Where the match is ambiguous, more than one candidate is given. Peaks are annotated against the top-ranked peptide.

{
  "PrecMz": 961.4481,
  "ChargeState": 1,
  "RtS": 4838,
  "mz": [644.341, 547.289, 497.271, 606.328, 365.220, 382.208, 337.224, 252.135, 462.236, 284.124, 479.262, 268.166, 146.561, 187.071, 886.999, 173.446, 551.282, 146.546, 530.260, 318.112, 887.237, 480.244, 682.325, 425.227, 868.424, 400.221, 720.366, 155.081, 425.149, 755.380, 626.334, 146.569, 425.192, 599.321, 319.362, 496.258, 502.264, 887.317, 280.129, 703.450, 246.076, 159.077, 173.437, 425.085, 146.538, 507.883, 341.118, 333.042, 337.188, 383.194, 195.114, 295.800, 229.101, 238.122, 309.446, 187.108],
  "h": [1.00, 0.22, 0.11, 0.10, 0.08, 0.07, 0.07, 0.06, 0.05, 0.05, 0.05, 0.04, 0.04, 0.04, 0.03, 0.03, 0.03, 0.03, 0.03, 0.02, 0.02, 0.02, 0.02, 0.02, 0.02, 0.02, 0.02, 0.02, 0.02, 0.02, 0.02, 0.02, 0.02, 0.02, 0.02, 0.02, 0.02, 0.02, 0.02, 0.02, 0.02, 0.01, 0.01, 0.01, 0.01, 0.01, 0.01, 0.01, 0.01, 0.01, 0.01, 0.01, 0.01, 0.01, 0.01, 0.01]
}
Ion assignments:
155.081,internal PG
159.077,a2
187.071,b2
195.114,internal PP
229.101,internal MP
252.135,internal PPG
268.166,internal PGL
280.129,y2
318.112,b3
365.220,internal PPGL
382.208,internal PGLN
479.262,internal PPGLN
530.260,y5-NH3
547.289,y5
644.341,y6
682.325,b7
Likeliest peptide: GEMPPGLNF - 98%
Modified residues: none
Chemical formula: C43H64N10O13S
Theoretical neutral mass: 960.4375 Da
Mass error: +3.5 ppm
Intensity explained: 62%
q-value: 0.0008
Species: Homo sapiens
Observed mass: 960.441 Da

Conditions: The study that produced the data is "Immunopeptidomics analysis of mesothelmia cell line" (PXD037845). Species: Homo sapiens. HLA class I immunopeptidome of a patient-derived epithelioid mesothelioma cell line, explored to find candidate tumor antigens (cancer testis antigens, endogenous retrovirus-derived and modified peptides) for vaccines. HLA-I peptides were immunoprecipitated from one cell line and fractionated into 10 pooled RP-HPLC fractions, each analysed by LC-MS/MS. Undigested sample; no protease applied. Instrument for these spectra: Orbitrap Fusion.